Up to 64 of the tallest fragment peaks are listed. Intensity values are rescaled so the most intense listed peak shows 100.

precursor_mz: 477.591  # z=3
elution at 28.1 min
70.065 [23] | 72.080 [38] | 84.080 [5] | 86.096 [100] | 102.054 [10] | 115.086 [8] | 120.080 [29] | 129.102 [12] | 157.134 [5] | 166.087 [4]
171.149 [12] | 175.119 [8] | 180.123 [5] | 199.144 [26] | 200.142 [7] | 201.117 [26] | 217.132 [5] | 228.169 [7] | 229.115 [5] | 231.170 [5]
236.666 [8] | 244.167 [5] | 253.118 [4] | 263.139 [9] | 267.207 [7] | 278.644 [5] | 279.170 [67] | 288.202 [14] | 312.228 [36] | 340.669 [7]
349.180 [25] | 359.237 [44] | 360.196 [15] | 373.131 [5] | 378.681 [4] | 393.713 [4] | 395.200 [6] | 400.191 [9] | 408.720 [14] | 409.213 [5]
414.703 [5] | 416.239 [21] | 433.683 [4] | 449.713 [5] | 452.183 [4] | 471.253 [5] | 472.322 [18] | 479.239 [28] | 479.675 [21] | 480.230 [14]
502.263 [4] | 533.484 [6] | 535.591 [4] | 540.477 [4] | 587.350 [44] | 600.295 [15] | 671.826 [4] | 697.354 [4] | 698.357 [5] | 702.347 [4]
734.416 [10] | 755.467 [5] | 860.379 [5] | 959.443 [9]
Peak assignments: Imm-P (70.065); Imm-V (72.080); Imm-K-NH3 (84.080); Imm-L/I (86.096); Imm-E (102.054); Imm-F (120.080); y1 (175.119); y3++ (180.123); b2 (228.169); y4++ (236.666); y2 (288.202); b6-NH3++ (340.669); b6++ (349.180); y3 (359.237); ENE internal (373.131); y7++ (416.239); b4 (471.253); y4 (472.322); b8++ (480.230); y5 (587.350); b5 (600.295); b6 (697.354); y6 (734.416); b8 (959.443)
Sequences that fit:
1. VKENEPFDIAIR (confidence 99%)
Calculated monoisotopic mass: 1429.7565 Da; Intensity explained: 53%; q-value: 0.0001; Precursor neutral mass: 1429.751 Da

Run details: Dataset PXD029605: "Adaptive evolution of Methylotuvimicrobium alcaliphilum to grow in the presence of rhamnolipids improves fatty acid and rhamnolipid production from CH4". Biological source: Methylotuvimicrobium alcaliphilum 20Z. Conditions of this sample: material: cells; medium: Pi medium with methane. For digestion, trypsin was used. The data come from 6550 iFunnel Q-TOF LC/MS.